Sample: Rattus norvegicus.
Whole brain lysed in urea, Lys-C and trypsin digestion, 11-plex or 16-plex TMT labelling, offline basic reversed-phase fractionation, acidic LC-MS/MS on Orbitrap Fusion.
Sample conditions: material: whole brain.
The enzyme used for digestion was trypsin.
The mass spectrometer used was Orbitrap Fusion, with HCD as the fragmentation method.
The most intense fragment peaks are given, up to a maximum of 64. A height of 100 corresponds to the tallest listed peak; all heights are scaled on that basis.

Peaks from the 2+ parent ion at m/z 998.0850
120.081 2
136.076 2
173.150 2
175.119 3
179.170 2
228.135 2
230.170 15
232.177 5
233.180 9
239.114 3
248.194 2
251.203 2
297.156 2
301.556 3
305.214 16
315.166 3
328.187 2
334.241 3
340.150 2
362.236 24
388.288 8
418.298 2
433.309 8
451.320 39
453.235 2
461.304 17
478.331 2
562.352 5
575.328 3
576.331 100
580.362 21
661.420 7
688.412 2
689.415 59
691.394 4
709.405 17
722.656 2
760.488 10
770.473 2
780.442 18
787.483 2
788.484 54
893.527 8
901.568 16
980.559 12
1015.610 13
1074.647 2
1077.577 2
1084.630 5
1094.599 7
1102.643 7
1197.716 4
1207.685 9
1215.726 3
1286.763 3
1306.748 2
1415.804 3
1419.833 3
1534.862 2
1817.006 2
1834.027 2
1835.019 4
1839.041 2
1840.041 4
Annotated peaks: 451.32: y1 +K(+304.21), 580.36: y2 +E, 709.41: y3 +E, 780.44: y4 +A, 893.53: y5 +L, 980.56: y6 +S, 1094.60: y7 +N, 1207.69: y8 +L, 1306.75: y9 +V, 1419.83: y10 +L, 1534.86: y11 +D, 362.24: b1 +(+304.21)-G, 461.30: b2 +V, 576.33: b3 +D, 689.42: b4 +L, 788.48: b5 +V, 901.57: b6 +L, 1015.61: b7 +N, 1102.64: b8 +S, 1215.73: b9 +L, 1286.76: b10 +A, 1415.80: b11 +E, 562.35: y2-H2O, 691.39: y3-H2O, 1077.58: y7-NH3, 770.47: b5-H2O, 1084.63: b8-H2O, 1197.72: b9-H2O, 334.24: a1, 433.31: a2, 661.42: a4, 760.49: a5, 1074.65: a8, 228.14: int LN, 297.16: int LNS-H2O, 315.17: int LNS, 328.19: int VDL, 305.21: whole tag
Shortlist:
1) (+304.21)-GVDLVLNSLAEEK(+304.21) | 99%
Mods: a TMTpro tag on the N-terminus and a TMTpro tag on K13
Molecular formula: C76[13C]14H153N17[15N]4O28
Mass error: +0.5 ppm
Explained intensity: 85%
Bonds covered: 12 of 12
Precursor neutral mass: 1994.155 Da